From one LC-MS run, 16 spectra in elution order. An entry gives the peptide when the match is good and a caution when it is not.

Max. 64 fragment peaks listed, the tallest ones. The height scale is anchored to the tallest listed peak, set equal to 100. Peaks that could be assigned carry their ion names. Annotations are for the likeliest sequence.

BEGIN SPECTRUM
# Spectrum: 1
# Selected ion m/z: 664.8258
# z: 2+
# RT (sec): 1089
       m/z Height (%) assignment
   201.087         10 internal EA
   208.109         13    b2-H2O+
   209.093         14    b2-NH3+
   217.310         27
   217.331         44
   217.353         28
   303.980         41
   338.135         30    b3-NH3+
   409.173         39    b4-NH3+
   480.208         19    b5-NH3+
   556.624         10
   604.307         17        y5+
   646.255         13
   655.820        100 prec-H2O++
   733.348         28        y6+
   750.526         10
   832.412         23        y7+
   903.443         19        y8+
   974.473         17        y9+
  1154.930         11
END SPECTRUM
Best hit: QPEAAVETNQNK [90%]

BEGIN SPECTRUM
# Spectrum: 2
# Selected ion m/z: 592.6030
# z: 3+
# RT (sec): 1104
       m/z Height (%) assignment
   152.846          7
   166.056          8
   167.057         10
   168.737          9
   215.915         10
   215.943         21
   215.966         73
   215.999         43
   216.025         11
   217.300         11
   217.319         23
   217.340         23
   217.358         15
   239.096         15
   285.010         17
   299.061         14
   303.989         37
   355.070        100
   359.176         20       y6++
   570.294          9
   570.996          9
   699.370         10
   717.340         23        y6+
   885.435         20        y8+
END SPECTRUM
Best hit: QTEETNSTPAPSEQKE [60%]; alternatively other [40%]

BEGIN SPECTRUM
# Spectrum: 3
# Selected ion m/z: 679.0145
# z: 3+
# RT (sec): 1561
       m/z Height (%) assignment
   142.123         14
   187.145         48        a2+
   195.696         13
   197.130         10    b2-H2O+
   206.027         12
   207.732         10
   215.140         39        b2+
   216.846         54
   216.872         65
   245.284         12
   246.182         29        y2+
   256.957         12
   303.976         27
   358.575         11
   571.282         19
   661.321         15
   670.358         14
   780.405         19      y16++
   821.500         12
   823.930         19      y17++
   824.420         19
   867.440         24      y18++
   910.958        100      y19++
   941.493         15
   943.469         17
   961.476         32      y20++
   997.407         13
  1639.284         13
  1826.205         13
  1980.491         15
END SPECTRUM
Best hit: ITSSSTASTARPSSTAAPDVK [90%]

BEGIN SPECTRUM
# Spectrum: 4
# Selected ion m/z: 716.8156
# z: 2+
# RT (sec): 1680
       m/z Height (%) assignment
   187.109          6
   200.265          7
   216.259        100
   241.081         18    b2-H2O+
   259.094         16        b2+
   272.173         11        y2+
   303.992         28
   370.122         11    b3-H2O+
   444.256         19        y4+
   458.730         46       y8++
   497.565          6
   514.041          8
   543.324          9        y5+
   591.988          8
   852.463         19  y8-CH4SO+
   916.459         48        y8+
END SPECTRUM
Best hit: EEEEPM(ox)EVTAPR [90%]

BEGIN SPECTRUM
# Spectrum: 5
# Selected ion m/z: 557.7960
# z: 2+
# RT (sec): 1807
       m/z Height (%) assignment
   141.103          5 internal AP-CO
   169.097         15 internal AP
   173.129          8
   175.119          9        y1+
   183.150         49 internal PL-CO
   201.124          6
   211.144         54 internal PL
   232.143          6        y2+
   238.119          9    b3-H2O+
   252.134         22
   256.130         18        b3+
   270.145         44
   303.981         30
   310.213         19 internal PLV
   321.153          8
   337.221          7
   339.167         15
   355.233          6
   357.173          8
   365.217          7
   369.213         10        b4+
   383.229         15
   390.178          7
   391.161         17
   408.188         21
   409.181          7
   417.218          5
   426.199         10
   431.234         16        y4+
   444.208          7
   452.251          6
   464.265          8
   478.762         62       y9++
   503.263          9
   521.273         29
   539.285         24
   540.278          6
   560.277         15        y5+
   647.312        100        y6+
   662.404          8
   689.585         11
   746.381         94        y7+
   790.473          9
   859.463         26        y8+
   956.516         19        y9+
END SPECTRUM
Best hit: SAPLVSEAQGR [99%]

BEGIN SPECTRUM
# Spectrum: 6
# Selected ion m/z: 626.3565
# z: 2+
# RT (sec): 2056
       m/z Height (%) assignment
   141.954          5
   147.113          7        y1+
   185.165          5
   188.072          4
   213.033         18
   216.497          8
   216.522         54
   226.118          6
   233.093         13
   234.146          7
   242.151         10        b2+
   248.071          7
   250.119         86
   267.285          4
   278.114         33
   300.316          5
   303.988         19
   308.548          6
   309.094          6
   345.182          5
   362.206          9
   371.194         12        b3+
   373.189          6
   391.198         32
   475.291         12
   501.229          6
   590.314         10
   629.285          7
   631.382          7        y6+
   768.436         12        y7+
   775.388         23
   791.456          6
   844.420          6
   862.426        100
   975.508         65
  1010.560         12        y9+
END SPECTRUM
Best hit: LQELHAQLTAK [90%]

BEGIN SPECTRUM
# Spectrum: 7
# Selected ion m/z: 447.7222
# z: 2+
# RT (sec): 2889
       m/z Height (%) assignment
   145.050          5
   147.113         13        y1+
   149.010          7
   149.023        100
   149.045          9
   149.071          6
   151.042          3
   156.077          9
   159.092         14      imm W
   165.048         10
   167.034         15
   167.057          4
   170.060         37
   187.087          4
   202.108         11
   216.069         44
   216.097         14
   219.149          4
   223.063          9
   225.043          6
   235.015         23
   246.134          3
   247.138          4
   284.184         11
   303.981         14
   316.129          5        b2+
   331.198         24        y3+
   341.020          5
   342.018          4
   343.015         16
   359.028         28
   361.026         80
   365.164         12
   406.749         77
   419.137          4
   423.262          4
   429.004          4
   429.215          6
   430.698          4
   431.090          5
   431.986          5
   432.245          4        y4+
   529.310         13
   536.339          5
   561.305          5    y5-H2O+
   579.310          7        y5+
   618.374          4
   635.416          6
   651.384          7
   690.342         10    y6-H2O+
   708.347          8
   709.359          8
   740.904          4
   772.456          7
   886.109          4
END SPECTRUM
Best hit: WEFTPSK [90%]

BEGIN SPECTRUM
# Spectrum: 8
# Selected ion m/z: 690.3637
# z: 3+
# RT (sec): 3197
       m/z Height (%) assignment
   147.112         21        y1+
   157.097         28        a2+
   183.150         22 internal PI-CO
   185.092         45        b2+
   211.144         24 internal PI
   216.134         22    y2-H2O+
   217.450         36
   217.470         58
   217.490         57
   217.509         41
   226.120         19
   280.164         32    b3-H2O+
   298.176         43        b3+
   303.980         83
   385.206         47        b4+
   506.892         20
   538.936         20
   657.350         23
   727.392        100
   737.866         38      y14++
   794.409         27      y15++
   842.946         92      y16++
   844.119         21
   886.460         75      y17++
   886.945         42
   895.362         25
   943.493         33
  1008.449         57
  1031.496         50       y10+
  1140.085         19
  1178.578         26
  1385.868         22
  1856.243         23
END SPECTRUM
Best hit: SPISPILDSKPTTNGTPESK [90%]

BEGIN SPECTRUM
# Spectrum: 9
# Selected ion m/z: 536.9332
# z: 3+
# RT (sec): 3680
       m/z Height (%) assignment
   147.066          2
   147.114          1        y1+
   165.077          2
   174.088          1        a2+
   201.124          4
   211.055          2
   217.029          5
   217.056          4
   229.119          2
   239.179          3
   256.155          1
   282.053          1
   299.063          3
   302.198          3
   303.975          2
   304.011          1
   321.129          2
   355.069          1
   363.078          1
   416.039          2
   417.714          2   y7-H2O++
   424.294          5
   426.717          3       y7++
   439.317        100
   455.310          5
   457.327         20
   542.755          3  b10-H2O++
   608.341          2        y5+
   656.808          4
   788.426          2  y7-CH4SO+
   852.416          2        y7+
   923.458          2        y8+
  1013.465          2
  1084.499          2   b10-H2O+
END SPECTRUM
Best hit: NSSFHIAPM(ox)TFNVK [90%]

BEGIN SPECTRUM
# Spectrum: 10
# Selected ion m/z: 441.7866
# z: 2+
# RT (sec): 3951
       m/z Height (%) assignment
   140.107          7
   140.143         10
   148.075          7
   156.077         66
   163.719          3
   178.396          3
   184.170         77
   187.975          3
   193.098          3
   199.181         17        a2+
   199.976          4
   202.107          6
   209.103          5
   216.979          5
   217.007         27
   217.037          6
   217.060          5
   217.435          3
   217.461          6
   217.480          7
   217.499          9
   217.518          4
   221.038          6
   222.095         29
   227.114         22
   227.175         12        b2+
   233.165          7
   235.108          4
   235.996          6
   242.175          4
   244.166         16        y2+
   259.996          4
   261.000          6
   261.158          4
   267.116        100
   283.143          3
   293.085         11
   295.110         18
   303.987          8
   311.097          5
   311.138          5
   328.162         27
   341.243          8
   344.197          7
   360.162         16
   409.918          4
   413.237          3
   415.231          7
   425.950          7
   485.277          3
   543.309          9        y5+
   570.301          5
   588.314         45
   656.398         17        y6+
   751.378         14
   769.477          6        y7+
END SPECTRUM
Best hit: ILLLGEPK [90%]

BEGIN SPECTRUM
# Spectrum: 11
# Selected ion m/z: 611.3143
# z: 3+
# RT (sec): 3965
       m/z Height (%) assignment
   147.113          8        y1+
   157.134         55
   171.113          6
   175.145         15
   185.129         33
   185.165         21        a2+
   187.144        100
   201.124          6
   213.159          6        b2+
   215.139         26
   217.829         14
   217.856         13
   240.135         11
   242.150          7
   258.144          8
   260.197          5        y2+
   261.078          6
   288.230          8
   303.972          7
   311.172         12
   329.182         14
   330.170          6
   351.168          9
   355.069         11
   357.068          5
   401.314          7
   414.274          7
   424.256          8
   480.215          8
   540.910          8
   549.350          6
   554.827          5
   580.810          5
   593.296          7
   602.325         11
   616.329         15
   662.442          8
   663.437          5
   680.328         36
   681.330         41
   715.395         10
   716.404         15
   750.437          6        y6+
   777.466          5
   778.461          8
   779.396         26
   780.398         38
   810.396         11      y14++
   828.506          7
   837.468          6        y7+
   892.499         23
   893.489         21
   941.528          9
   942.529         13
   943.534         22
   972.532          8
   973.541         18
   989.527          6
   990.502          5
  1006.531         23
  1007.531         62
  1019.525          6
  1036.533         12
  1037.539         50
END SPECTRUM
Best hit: LVM(ox)EHGPNTSFTLELK [90%]

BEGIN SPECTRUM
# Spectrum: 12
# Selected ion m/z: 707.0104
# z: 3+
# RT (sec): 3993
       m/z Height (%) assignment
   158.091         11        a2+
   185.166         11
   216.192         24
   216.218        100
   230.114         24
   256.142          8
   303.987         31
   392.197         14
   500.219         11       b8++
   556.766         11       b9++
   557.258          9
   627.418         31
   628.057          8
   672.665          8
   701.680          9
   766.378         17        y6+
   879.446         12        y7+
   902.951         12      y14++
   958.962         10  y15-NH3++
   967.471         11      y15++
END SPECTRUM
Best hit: NAEFDRHELQIYEEVAR [90%]

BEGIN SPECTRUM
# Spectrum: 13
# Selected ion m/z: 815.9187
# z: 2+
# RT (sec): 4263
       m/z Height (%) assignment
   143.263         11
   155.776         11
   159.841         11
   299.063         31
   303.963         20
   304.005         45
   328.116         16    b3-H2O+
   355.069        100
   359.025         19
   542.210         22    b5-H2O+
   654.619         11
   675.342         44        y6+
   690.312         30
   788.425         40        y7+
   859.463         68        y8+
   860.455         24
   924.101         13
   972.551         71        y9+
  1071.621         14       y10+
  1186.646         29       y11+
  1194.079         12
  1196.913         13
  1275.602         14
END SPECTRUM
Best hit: EESVDVLAIDNTAVR [90%]

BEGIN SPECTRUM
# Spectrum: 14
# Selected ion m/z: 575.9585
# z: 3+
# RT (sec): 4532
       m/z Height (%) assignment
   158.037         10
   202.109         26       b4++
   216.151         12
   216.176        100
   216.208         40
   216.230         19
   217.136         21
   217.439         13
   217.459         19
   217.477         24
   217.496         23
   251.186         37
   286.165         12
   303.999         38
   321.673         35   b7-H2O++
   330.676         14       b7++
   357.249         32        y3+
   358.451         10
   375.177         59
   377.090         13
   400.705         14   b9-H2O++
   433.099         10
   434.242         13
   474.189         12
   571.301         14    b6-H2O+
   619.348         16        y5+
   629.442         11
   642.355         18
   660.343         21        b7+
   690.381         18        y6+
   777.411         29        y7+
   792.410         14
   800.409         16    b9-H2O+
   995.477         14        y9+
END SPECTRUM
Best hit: HAPPVSAASMSAFDPLK [90%]

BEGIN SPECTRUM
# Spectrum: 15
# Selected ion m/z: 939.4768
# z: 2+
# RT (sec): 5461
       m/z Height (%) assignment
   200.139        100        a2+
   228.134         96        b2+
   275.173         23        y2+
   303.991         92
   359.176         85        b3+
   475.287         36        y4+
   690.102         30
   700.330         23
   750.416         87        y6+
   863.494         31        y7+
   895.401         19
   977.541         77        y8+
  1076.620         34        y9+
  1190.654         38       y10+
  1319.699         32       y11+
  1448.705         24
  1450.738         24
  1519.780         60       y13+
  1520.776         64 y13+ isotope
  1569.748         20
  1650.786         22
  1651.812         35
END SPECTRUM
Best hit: NLMAEENVNIFQSLQK [99%]

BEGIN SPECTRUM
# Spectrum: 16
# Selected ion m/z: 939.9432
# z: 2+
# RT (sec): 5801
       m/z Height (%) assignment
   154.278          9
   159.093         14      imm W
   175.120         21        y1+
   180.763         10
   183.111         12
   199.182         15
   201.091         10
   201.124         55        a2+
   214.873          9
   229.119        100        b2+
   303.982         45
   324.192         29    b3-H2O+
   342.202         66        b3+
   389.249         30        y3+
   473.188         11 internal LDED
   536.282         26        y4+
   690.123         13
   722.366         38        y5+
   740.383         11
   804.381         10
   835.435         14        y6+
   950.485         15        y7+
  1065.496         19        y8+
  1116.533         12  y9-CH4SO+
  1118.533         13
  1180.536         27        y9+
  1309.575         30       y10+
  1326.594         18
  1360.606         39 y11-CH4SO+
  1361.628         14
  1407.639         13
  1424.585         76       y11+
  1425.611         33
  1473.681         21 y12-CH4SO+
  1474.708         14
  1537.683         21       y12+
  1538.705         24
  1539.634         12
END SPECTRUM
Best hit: EVLLDEDDDLWM(ox)TLR [99%]

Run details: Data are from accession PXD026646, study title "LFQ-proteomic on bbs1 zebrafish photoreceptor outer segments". Derived from Danio rerio. The sample: material: photoreceptor outer segments (retina); genotype: wild type sibling; time: adult, 5 months; extract: sucrose gradient enriched outer segments. For digestion, trypsin was used. MS2 spectra: HCD, acquired on Q Exactive HF.